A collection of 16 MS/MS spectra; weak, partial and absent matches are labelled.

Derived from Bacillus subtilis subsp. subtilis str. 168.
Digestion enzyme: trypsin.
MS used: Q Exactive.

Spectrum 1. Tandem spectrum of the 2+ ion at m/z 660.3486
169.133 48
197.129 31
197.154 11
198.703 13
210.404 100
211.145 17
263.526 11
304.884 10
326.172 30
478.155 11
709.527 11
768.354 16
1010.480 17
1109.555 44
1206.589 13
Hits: {"LPQKKFC[+71.0371]NDR": "60%", "something unlisted": "40%"}
Peak identities:
169.133 48 n/a
197.129 31 n/a
197.154 11 n/a
198.703 13 n/a
210.404 100 n/a
211.145 17 b2
263.526 11 n/a
304.884 10 n/a
326.172 30 n/a
478.155 11 n/a
709.527 11 n/a
768.354 16 n/a
1010.480 17 n/a
1109.555 44 y8
1206.589 13 y9

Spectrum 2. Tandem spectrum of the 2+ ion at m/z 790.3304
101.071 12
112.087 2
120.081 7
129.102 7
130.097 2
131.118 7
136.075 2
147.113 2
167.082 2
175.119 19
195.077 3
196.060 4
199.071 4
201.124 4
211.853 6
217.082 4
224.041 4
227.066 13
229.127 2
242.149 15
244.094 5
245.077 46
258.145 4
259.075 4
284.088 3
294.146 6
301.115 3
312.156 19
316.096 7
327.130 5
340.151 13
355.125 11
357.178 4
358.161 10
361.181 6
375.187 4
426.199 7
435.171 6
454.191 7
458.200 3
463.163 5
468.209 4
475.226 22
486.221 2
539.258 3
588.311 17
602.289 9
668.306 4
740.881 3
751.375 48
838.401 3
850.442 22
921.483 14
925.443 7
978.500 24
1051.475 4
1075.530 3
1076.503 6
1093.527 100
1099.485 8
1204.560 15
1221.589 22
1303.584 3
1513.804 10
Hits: {"EM[+15.9949]GFC[+71.0371]SGIENYSR": "90%"}
Species: Bacillus subtilis
Peak identities:
101.071 12 n/a
112.087 2 immonium R-NH3
120.081 7 immonium F
129.102 7 n/a
130.097 2 n/a
131.118 7 n/a
136.075 2 immonium Y
147.113 2 n/a
167.082 2 n/a
175.119 19 y1
195.077 3 n/a
196.060 4 n/a
199.071 4 n/a
201.124 4 n/a
211.853 6 n/a
217.082 4 n/a
224.041 4 n/a
227.066 13 n/a
229.127 2 n/a
242.149 15 n/a
244.094 5 n/a
245.077 46 n/a
258.145 4 n/a
259.075 4 b2-H2O
284.088 3 n/a
294.146 6 n/a
301.115 3 n/a
312.156 19 n/a
316.096 7 b3-H2O
327.130 5 n/a
340.151 13 n/a
355.125 11 n/a
357.178 4 n/a
358.161 10 n/a
361.181 6 n/a
375.187 4 n/a
426.199 7 n/a
435.171 6 n/a
454.191 7 n/a
458.200 3 n/a
463.163 5 b4-H2O
468.209 4 n/a
475.226 22 n/a
486.221 2 n/a
539.258 3 y4
588.311 17 n/a
602.289 9 n/a
668.306 4 y5
740.881 3 n/a
751.375 48 n/a
838.401 3 y7
850.442 22 n/a
921.483 14 n/a
925.443 7 y8
978.500 24 n/a
1051.475 4 n/a
1075.530 3 n/a
1076.503 6 n/a
1093.527 100 n/a
1099.485 8 y9
1204.560 15 n/a
1221.589 22 n/a
1303.584 3 y11
1513.804 10 n/a

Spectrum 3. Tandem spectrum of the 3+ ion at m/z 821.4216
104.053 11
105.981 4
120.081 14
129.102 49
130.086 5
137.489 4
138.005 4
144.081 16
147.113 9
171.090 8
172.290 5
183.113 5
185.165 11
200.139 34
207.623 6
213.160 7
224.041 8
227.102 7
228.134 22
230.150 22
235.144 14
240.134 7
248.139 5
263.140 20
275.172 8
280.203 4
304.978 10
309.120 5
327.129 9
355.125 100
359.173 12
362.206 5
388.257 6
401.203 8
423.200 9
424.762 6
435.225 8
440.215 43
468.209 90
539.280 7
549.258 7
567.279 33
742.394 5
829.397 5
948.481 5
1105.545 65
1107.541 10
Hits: {"(pyro)-QAGDLVYVIGETKPEFAGSELQK": "90%"}
Formula: C111H172N26O37
Species: Bacillus subtilis
Peak identities:
104.053 11 n/a
105.981 4 n/a
120.081 14 immonium F
129.102 49 y1-H2O
130.086 5 y1-NH3
137.489 4 n/a
138.005 4 n/a
144.081 16 n/a
147.113 9 y1
171.090 8 n/a
172.290 5 n/a
183.113 5 n/a
185.165 11 internal-LV-CO
200.139 34 n/a
207.623 6 n/a
213.160 7 internal-LV
224.041 8 n/a
227.102 7 internal-PE
228.134 22 n/a
230.150 22 internal-TK
235.144 14 internal-VY-CO
240.134 7 n/a
248.139 5 n/a
263.140 20 internal-VY
275.172 8 y2
280.203 4 n/a
304.978 10 n/a
309.120 5 n/a
327.129 9 a4
355.125 100 b4
359.173 12 n/a
362.206 5 internal-VYV
388.257 6 y3
401.203 8 internal-IGET
423.200 9 n/a
424.762 6 n/a
435.225 8 n/a
440.215 43 a5
468.209 90 b5
539.280 7 a6
549.258 7 b6-H2O
567.279 33 b6
742.394 5 n/a
829.397 5 b8
948.481 5 y17++
1105.545 65 y10
1107.541 10 n/a

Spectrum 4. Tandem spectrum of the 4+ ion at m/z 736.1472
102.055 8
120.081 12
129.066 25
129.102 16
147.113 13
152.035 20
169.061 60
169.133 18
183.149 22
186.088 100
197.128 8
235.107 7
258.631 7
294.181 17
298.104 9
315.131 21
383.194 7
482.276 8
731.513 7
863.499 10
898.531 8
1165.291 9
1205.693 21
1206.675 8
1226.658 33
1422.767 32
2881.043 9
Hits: {"GQEPITVRPGELLEPVSFEAIKQEFK": "90%"}
Formula: C134H213N33O41
Species: Bacillus subtilis
Peak identities:
102.055 8 immonium E
120.081 12 immonium F
129.066 25 n/a
129.102 16 y1-H2O
147.113 13 y1
152.035 20 n/a
169.061 60 b2-NH3
169.133 18 internal-PV-CO
183.149 22 n/a
186.088 100 b2
197.128 8 internal-PV
235.107 7 internal-SF
258.631 7 n/a
294.181 17 y2
298.104 9 b3-NH3
315.131 21 b3
383.194 7 n/a
482.276 8 n/a
731.513 7 n/a
863.499 10 y7
898.531 8 n/a
1165.291 9 n/a
1205.693 21 n/a
1206.675 8 n/a
1226.658 33 y10
1422.767 32 y12
2881.043 9 n/a

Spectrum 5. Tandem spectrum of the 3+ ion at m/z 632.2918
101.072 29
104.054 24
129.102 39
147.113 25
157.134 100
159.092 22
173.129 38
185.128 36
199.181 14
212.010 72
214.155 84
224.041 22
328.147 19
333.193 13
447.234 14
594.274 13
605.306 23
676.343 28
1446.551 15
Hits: {"ALSDGNTAQMTEASANWK": "90%"}
Formula: C78H123N23O30S
Species: Bacillus subtilis
Peak identities:
101.072 29 immonium Q
104.054 24 immonium M
129.102 39 y1-H2O
147.113 25 y1
157.134 100 a2
159.092 22 immonium W
173.129 38 n/a
185.128 36 b2
199.181 14 n/a
212.010 72 n/a
214.155 84 n/a
224.041 22 n/a
328.147 19 n/a
333.193 13 y2
447.234 14 y3
594.274 13 n/a
605.306 23 y5
676.343 28 y6
1446.551 15 n/a

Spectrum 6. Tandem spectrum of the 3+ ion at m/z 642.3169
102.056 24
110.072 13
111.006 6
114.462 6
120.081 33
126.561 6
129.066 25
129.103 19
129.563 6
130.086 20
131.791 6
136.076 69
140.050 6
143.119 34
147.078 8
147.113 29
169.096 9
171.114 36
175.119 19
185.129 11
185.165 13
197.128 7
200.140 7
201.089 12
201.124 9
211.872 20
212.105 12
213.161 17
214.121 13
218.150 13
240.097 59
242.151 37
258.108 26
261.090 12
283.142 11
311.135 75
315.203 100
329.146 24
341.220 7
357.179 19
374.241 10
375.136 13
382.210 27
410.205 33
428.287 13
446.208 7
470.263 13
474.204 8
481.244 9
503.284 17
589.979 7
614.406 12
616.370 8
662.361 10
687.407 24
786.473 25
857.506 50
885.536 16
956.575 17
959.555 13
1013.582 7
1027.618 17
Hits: {"MENVFDYEDIQLIPAK": "90%"}
Formula: C87H133N19O28S
Species: Bacillus subtilis
Peak identities:
102.056 24 immonium E
110.072 13 n/a
111.006 6 n/a
114.462 6 n/a
120.081 33 immonium F
126.561 6 n/a
129.066 25 n/a
129.103 19 y1-H2O
129.563 6 n/a
130.086 20 y1-NH3
131.791 6 n/a
136.076 69 immonium Y
140.050 6 n/a
143.119 34 n/a
147.078 8 n/a
147.113 29 y1
169.096 9 n/a
171.114 36 n/a
175.119 19 n/a
185.129 11 n/a
185.165 13 n/a
197.128 7 n/a
200.140 7 y2-H2O
201.089 12 n/a
201.124 9 y2-NH3
211.872 20 n/a
212.105 12 n/a
213.161 17 n/a
214.121 13 n/a
218.150 13 y2
240.097 59 n/a
242.151 37 n/a
258.108 26 n/a
261.090 12 b2
283.142 11 n/a
311.135 75 n/a
315.203 100 y3
329.146 24 n/a
341.220 7 n/a
357.179 19 internal-DIQ
374.241 10 n/a
375.136 13 b3
382.210 27 n/a
410.205 33 n/a
428.287 13 y4
446.208 7 a4
470.263 13 internal-DIQL
474.204 8 b4
481.244 9 n/a
503.284 17 n/a
589.979 7 n/a
614.406 12 n/a
616.370 8 n/a
662.361 10 n/a
687.407 24 n/a
786.473 25 n/a
857.506 50 n/a
885.536 16 n/a
956.575 17 n/a
959.555 13 n/a
1013.582 7 n/a
1027.618 17 n/a

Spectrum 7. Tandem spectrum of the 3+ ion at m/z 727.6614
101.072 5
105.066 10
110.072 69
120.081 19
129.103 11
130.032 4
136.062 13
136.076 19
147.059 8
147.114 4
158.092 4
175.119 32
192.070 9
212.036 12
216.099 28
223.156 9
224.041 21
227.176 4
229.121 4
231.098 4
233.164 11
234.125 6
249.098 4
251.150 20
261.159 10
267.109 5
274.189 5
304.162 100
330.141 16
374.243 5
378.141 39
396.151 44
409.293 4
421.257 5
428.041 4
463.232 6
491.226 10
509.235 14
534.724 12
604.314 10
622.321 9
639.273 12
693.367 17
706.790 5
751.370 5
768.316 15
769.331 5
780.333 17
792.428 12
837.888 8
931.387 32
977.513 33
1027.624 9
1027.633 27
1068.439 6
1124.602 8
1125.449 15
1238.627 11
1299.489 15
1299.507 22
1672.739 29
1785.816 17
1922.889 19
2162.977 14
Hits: {"EEHLLFIC[+71.0371]GHYEGYDER": "90%"}
Species: Bacillus subtilis
Peak identities:
101.072 5 n/a
105.066 10 n/a
110.072 69 immonium H
120.081 19 immonium F
129.103 11 n/a
130.032 4 n/a
136.062 13 n/a
136.076 19 immonium Y
147.059 8 n/a
147.114 4 n/a
158.092 4 y1-NH3
175.119 32 y1
192.070 9 n/a
212.036 12 n/a
216.099 28 n/a
223.156 9 internal-HL-CO
224.041 21 n/a
227.176 4 internal-LL
229.121 4 n/a
231.098 4 a2
233.164 11 internal-LF-CO
234.125 6 n/a
249.098 4 internal-EH-H2O
251.150 20 internal-HL
261.159 10 internal-LF
267.109 5 internal-EH
274.189 5 n/a
304.162 100 y2
330.141 16 n/a
374.243 5 internal-LLF
378.141 39 b3-H2O
396.151 44 b3
409.293 4 n/a
421.257 5 n/a
428.041 4 n/a
463.232 6 n/a
491.226 10 b4-H2O
509.235 14 b4
534.724 12 y8++
604.314 10 b5-H2O
622.321 9 b5
639.273 12 y5
693.367 17 n/a
706.790 5 n/a
751.370 5 b6-H2O
768.316 15 y6
769.331 5 n/a
780.333 17 y12++
792.428 12 n/a
837.888 8 n/a
931.387 32 y7
977.513 33 n/a
1027.624 9 n/a
1027.633 27 n/a
1068.439 6 y8
1124.602 8 n/a
1125.449 15 y9
1238.627 11 n/a
1299.489 15 n/a
1299.507 22 y10
1672.739 29 y13
1785.816 17 y14
1922.889 19 y15
2162.977 14 n/a

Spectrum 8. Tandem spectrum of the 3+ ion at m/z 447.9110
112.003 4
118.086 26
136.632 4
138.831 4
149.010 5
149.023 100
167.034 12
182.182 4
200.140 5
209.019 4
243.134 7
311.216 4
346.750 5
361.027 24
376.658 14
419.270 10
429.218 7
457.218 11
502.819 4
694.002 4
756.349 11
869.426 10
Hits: {"RGDGAPMAIIELV": "90%"}
Formula: C58H100N16O18S
Species: Bacillus subtilis
Peak identities:
112.003 4 n/a
118.086 26 y1
136.632 4 n/a
138.831 4 n/a
149.010 5 n/a
149.023 100 n/a
167.034 12 n/a
182.182 4 n/a
200.140 5 n/a
209.019 4 n/a
243.134 7 n/a
311.216 4 n/a
346.750 5 n/a
361.027 24 n/a
376.658 14 n/a
419.270 10 n/a
429.218 7 a5
457.218 11 b5
502.819 4 n/a
694.002 4 n/a
756.349 11 b8
869.426 10 b9

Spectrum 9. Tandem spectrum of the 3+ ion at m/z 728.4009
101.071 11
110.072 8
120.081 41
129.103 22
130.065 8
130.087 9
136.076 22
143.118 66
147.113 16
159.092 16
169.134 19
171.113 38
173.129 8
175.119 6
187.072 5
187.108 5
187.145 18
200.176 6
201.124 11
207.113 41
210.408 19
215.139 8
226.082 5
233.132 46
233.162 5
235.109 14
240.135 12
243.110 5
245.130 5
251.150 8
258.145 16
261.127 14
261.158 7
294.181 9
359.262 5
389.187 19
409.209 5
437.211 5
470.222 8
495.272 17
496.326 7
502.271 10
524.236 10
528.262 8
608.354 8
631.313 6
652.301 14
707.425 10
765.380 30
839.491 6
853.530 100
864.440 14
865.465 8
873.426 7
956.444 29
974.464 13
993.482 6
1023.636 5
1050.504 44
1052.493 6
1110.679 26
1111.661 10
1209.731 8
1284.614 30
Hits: {"M(ox)IQIENQTVSGIPFLHIVK": "99%"}
Formula: C99H163N25O28S
Species: Bacillus subtilis
Peak identities:
101.071 11 immonium Q
110.072 8 immonium H
120.081 41 immonium F
129.103 22 y1-H2O
130.065 8 n/a
130.087 9 y1-NH3
136.076 22 n/a
143.118 66 n/a
147.113 16 y1
159.092 16 n/a
169.134 19 n/a
171.113 38 n/a
173.129 8 n/a
175.119 6 n/a
187.072 5 n/a
187.108 5 n/a
187.145 18 n/a
200.176 6 n/a
201.124 11 n/a
207.113 41 n/a
210.408 19 n/a
215.139 8 n/a
226.082 5 n/a
233.132 46 a2
233.162 5 n/a
235.109 14 n/a
240.135 12 internal-SGI-H2O
243.110 5 n/a
245.130 5 n/a
251.150 8 n/a
258.145 16 internal-SGI
261.127 14 b2
261.158 7 n/a
294.181 9 n/a
359.262 5 y3
389.187 19 b3
409.209 5 n/a
437.211 5 n/a
470.222 8 n/a
495.272 17 internal-PFLH
496.326 7 y4
502.271 10 b4
524.236 10 n/a
528.262 8 n/a
608.354 8 internal-PFLHI
631.313 6 b5
652.301 14 n/a
707.425 10 internal-PFLHIV
765.380 30 n/a
839.491 6 n/a
853.530 100 y7
864.440 14 n/a
865.465 8 n/a
873.426 7 n/a
956.444 29 b8-H2O
974.464 13 b8
993.482 6 n/a
1023.636 5 y9
1050.504 44 n/a
1052.493 6 n/a
1110.679 26 y10
1111.661 10 n/a
1209.731 8 y11
1284.614 30 n/a

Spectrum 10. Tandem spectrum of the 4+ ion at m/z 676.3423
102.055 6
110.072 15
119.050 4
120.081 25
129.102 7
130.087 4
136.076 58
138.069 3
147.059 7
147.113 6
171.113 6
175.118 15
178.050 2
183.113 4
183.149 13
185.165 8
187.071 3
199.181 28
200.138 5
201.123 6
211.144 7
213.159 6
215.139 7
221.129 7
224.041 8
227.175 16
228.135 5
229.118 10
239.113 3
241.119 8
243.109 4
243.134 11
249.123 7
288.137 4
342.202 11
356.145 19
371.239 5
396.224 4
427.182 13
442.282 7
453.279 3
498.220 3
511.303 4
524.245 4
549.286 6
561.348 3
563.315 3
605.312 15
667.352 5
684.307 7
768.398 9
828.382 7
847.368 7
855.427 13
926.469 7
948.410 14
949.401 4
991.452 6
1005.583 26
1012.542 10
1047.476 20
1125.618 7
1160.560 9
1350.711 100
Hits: {"TPYHTVEYPLLEVIVTYHENER": "90%"}
Formula: C124H184N30O38
Species: Bacillus subtilis
Peak identities:
102.055 6 immonium E
110.072 15 immonium H
119.050 4 n/a
120.081 25 n/a
129.102 7 n/a
130.087 4 n/a
136.076 58 immonium Y
138.069 3 n/a
147.059 7 n/a
147.113 6 n/a
171.113 6 a2
175.118 15 y1
178.050 2 n/a
183.113 4 n/a
183.149 13 n/a
185.165 8 n/a
187.071 3 n/a
199.181 28 n/a
200.138 5 n/a
201.123 6 n/a
211.144 7 n/a
213.159 6 n/a
215.139 7 n/a
221.129 7 n/a
224.041 8 n/a
227.175 16 n/a
228.135 5 n/a
229.118 10 n/a
239.113 3 n/a
241.119 8 n/a
243.109 4 n/a
243.134 11 n/a
249.123 7 n/a
288.137 4 n/a
342.202 11 internal-LEV
356.145 19 n/a
371.239 5 n/a
396.224 4 n/a
427.182 13 n/a
442.282 7 n/a
453.279 3 n/a
498.220 3 n/a
511.303 4 n/a
524.245 4 y8++
549.286 6 n/a
561.348 3 n/a
563.315 3 n/a
605.312 15 n/a
667.352 5 n/a
684.307 7 y5
768.398 9 n/a
828.382 7 b7
847.368 7 y6
855.427 13 n/a
926.469 7 n/a
948.410 14 y7
949.401 4 n/a
991.452 6 b8
1005.583 26 n/a
1012.542 10 n/a
1047.476 20 y8
1125.618 7 n/a
1160.560 9 y9
1350.711 100 n/a

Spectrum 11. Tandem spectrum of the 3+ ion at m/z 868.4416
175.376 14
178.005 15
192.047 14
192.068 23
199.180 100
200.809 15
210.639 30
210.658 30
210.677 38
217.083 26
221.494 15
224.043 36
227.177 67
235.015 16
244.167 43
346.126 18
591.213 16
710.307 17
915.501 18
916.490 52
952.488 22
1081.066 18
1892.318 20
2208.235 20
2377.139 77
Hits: {"LLSEEEAASQIQQFNPGRTPYPK": "60%", "something unlisted": "40%"}
Peak identities:
175.376 14 n/a
178.005 15 n/a
192.047 14 n/a
192.068 23 n/a
199.180 100 a2
200.809 15 n/a
210.639 30 n/a
210.658 30 n/a
210.677 38 n/a
217.083 26 internal-SE
221.494 15 n/a
224.043 36 n/a
227.177 67 b2
235.015 16 n/a
244.167 43 y2
346.126 18 internal-SEE
591.213 16 n/a
710.307 17 n/a
915.501 18 y8
916.490 52 y16++
952.488 22 n/a
1081.066 18 n/a
1892.318 20 n/a
2208.235 20 n/a
2377.139 77 y21

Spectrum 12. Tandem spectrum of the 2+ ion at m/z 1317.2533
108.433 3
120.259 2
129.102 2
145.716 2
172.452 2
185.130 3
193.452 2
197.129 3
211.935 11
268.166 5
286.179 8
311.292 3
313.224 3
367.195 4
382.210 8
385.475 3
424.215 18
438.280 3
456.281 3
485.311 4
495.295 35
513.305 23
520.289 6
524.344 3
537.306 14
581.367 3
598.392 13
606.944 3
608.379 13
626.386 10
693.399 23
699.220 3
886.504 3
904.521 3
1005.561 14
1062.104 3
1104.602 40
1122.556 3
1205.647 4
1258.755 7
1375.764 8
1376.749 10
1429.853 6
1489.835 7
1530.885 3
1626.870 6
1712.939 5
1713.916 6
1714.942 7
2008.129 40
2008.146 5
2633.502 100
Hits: {"ALTLGGIPVVSHLGLTPQSVGVLGGYK": "99%"}
Formula: C121H201N31O34
Species: Bacillus subtilis
Peak identities:
108.433 3 n/a
120.259 2 n/a
129.102 2 y1-H2O
145.716 2 n/a
172.452 2 n/a
185.130 3 b2
193.452 2 n/a
197.129 3 internal-PV
211.935 11 n/a
268.166 5 b3-H2O
286.179 8 b3
311.292 3 n/a
313.224 3 n/a
367.195 4 y3
382.210 8 n/a
385.475 3 n/a
424.215 18 y4
438.280 3 n/a
456.281 3 b5
485.311 4 a6
495.295 35 b6-H2O
513.305 23 b6
520.289 6 internal-PVVSH
524.344 3 n/a
537.306 14 y5
581.367 3 n/a
598.392 13 a7
606.944 3 n/a
608.379 13 b7-H2O
626.386 10 b7
693.399 23 y7
699.220 3 n/a
886.504 3 n/a
904.521 3 n/a
1005.561 14 n/a
1062.104 3 n/a
1104.602 40 y11
1122.556 3 n/a
1205.647 4 y12
1258.755 7 b13
1375.764 8 y14
1376.749 10 n/a
1429.853 6 n/a
1489.835 7 n/a
1530.885 3 n/a
1626.870 6 n/a
1712.939 5 y17
1713.916 6 n/a
1714.942 7 n/a
2008.129 40 y20
2008.146 5 n/a
2633.502 100 prec

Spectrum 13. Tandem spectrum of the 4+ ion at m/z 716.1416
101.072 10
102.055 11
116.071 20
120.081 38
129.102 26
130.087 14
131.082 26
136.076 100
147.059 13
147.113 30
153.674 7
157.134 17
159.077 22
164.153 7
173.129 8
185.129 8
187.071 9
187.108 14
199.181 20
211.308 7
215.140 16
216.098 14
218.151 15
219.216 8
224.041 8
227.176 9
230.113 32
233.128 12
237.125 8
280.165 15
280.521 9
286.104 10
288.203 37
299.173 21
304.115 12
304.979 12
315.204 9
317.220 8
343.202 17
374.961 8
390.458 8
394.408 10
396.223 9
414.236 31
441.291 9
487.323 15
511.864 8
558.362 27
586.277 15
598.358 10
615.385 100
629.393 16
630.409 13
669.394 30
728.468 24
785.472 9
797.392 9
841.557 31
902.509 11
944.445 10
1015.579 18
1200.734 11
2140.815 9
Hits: {"TGAIAIAAITSC[+71.0371]TNTSNPYVLIGAGLVAK": "90%"}
Species: Bacillus subtilis
Peak identities:
101.072 10 n/a
102.055 11 n/a
116.071 20 n/a
120.081 38 n/a
129.102 26 y1-H2O
130.087 14 y1-NH3
131.082 26 a2
136.076 100 immonium Y
147.059 13 n/a
147.113 30 y1
153.674 7 n/a
157.134 17 internal-AI-CO
159.077 22 b2
164.153 7 n/a
173.129 8 n/a
185.129 8 internal-AI
187.071 9 n/a
187.108 14 n/a
199.181 20 internal-LI-CO
211.308 7 n/a
215.140 16 internal-IT
216.098 14 internal-TN
218.151 15 y2
219.216 8 n/a
224.041 8 n/a
227.176 9 internal-LI
230.113 32 b3
233.128 12 n/a
237.125 8 n/a
280.165 15 n/a
280.521 9 n/a
286.104 10 n/a
288.203 37 n/a
299.173 21 internal-IGAG
304.115 12 n/a
304.979 12 n/a
315.204 9 a4
317.220 8 y3
343.202 17 b4
374.961 8 n/a
390.458 8 n/a
394.408 10 n/a
396.223 9 b5-H2O
414.236 31 b5
441.291 9 n/a
487.323 15 y5
511.864 8 n/a
558.362 27 y6
586.277 15 n/a
598.358 10 b7
615.385 100 y7
629.393 16 n/a
630.409 13 n/a
669.394 30 b8
728.468 24 y8
785.472 9 n/a
797.392 9 n/a
841.557 31 y9
902.509 11 n/a
944.445 10 n/a
1015.579 18 n/a
1200.734 11 y12
2140.815 9 n/a

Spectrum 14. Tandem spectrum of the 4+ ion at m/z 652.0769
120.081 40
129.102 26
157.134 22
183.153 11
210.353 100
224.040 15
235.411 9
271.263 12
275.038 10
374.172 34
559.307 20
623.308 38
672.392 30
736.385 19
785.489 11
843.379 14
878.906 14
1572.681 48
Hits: {"TEEERFHETLNEGLAILSEM(ox)IK": "60%", "something unlisted": "40%"}
Peak identities:
120.081 40 immonium F
129.102 26 y1-H2O
157.134 22 n/a
183.153 11 n/a
210.353 100 n/a
224.040 15 n/a
235.411 9 n/a
271.263 12 n/a
275.038 10 n/a
374.172 34 n/a
559.307 20 y5-CH4SO
623.308 38 y5
672.392 30 y6-CH4SO
736.385 19 y6
785.489 11 n/a
843.379 14 b14++
878.906 14 b15++
1572.681 48 b13

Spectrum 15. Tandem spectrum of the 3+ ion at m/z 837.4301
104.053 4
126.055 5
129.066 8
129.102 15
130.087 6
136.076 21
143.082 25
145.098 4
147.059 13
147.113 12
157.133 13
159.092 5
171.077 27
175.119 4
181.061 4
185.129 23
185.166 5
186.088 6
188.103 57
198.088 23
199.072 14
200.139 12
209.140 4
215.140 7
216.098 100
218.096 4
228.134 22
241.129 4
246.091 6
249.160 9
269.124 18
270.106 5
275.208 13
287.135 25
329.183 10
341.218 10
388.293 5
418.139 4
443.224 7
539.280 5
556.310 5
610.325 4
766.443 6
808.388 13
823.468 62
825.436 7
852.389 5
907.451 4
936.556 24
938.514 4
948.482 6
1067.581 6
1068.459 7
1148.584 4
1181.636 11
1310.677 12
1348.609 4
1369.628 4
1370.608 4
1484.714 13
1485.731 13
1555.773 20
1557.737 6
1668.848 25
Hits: {"NTANTLNIIAC[+71.0371]ENMIGGSSFLKK": "90%"}
Species: Bacillus subtilis
Peak identities:
104.053 4 immonium M
126.055 5 n/a
129.066 8 n/a
129.102 15 y1-H2O
130.087 6 y1-NH3
136.076 21 n/a
143.082 25 n/a
145.098 4 n/a
147.059 13 n/a
147.113 12 y1
157.133 13 internal-IA-CO
159.092 5 n/a
171.077 27 n/a
175.119 4 n/a
181.061 4 n/a
185.129 23 internal-IA
185.166 5 n/a
186.088 6 internal-AN
188.103 57 a2
198.088 23 b2-H2O
199.072 14 b2-NH3
200.139 12 internal-LN-CO
209.140 4 n/a
215.140 7 internal-TL
216.098 100 b2
218.096 4 internal-AC[+71.0371]-CO
228.134 22 internal-LN
241.129 4 n/a
246.091 6 internal-AC[+71.0371]
249.160 9 n/a
269.124 18 b3-H2O
270.106 5 b3-NH3
275.208 13 y2
287.135 25 b3
329.183 10 internal-NTL
341.218 10 internal-LNI
388.293 5 y3
418.139 4 internal-C[+71.0371]EN
443.224 7 internal-NTLN
539.280 5 n/a
556.310 5 n/a
610.325 4 n/a
766.443 6 y7
808.388 13 n/a
823.468 62 y8
825.436 7 n/a
852.389 5 n/a
907.451 4 n/a
936.556 24 y9
938.514 4 n/a
948.482 6 y17++
1067.581 6 n/a
1068.459 7 n/a
1148.584 4 n/a
1181.636 11 y11
1310.677 12 y12
1348.609 4 n/a
1369.628 4 n/a
1370.608 4 n/a
1484.714 13 y13
1485.731 13 n/a
1555.773 20 y14
1557.737 6 n/a
1668.848 25 y15

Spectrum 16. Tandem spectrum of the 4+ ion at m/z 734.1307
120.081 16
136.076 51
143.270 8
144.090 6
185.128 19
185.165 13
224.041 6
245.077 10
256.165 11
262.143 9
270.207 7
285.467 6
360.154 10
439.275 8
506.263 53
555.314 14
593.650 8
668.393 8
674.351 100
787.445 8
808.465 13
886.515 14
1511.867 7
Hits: {"IAAVEAIASLVSEDELSADYVIPAPFDK": "90%"}
Formula: C133H209N29O45
Species: Bacillus subtilis
Peak identities:
120.081 16 immonium F
136.076 51 immonium Y
143.270 8 n/a
144.090 6 n/a
185.128 19 b2
185.165 13 n/a
224.041 6 n/a
245.077 10 internal-ED
256.165 11 b3
262.143 9 y2
270.207 7 n/a
285.467 6 n/a
360.154 10 internal-PFD
439.275 8 n/a
506.263 53 y4
555.314 14 b6
593.650 8 n/a
668.393 8 b7
674.351 100 y6
787.445 8 y7
808.465 13 b9-H2O
886.515 14 y8
1511.867 7 n/a